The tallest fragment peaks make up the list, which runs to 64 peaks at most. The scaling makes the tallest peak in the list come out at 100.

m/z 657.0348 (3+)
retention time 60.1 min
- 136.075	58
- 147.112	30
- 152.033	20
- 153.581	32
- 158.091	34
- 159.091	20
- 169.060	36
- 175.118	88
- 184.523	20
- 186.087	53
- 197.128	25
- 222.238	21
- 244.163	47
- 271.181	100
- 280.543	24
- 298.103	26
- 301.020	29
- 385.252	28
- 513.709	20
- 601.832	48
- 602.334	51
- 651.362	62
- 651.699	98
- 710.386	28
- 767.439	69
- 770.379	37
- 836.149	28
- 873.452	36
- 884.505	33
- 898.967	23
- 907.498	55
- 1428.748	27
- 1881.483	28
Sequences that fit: {"RPVVVTDLAQYADRPIR": "probable, 90%"}
Elemental formula: C87H145N27O25
Monoisotopic mass: 1968.0905 Da
Cleavages seen: 4 of 16
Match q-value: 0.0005
From protein: histidine kinase (NITMOv2_4540, A0A0K2GJ87)
Precursor neutral mass: 1968.083 Da
Stretches of unproven order: R1-D7, L8-D13, P15-I16
Annotation: {"175.12": "y1", "385.25": "y3", "271.18": "y4(2+)", "601.83": "y10(2+)", "767.44": "b7", "1428.75": "b13", "158.09": "y1-17", "710.39": "y6-17", "873.45": "y7-17", "651.36": "p-17(3+)", "197.13": "int. PV", "136.08": "imm Y", "602.33": "y10(2+)+i", "651.70": "p-17(3+)+i"}

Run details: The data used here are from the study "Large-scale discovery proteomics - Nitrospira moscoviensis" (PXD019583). The sample under study is from Nitrospira moscoviensis. The sample: run type: fraction series; strain: M-1; genome: NZ_CP011801.1; material: cells; medium: NOB mineral salts medium with nitrite; setting: membrane bioreactor, steady state; extract: soluble protein fraction, high pH reversed-phase fractionated; fraction: high pH fraction 5. Protease for the digest: trypsin. Recorded on Q Exactive.